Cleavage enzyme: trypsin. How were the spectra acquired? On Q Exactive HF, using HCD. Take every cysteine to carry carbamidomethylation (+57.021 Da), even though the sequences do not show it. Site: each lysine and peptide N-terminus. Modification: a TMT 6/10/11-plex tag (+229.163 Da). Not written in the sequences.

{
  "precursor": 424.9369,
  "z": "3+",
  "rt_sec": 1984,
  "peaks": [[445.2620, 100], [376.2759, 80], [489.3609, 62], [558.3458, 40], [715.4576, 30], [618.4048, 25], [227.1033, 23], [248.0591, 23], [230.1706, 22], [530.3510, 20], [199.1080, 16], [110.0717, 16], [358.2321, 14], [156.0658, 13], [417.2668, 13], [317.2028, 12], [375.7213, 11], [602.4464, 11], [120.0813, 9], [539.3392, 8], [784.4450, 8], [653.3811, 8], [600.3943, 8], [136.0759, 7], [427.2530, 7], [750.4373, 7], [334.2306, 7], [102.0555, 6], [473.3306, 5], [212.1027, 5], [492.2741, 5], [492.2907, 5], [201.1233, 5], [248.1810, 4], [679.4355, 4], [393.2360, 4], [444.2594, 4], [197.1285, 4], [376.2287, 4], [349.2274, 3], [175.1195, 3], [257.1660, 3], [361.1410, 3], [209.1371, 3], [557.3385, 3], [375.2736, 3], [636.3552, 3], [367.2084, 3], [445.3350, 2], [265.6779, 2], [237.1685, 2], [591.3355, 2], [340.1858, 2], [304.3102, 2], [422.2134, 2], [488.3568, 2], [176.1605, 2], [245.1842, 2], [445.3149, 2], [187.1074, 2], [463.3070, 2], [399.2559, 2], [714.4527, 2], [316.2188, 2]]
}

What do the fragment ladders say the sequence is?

Precursor record: m/z 424.9369 | charge 3+ | neutral mass 1271.789 Da.

The y ladder begins at 19.018 (water plus a proton) and is read from the C-terminus:
y1 376.2759: +357.2581 = K(+229.16)
y2 489.3609: +113.0850 = L/I
y3 618.4048: +129.0439 = E
y4 715.4576: +97.0528 = P
The whole peptide (MH+) lies 557.34 above the last y ion, matching a gap (residues unknown)

Reading from the N-terminal end, the b series starts at a proton (1.007):
b1 317.2028: +316.1955 = S with the terminal +229.16
b2 445.2620: +128.0592 = Q
b3 558.3458: +113.0838 = L/I
b5 784.4450: +226.0992 = possibly E + P (order not shown)
From: last b ion; to: whole peptide (MH+ - H2O); difference: 470.34 = possibly K(+229.16) + L/I (order not shown)

We match the spectrum to SQIPEIK, calculated mass 1271.785 Da. The masses do not tell L from I, so that choice is not read from the ladders.

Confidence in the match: 0.99
Explained peaks:
376.28	y1
489.36	y2
245.18	y2^2
618.40	y3
715.46	y4
358.23	y4^2
317.20	b1
445.26	b2
558.35	b3
784.45	b5
600.39	y3-H2O
349.23	y4-H2O^2
427.25	b2-H2O
417.27	a2
530.35	a3
199.11	internal PE-CO
227.10	internal PE
340.19	internal IPE
102.06	immonium E
230.17	cleaved tag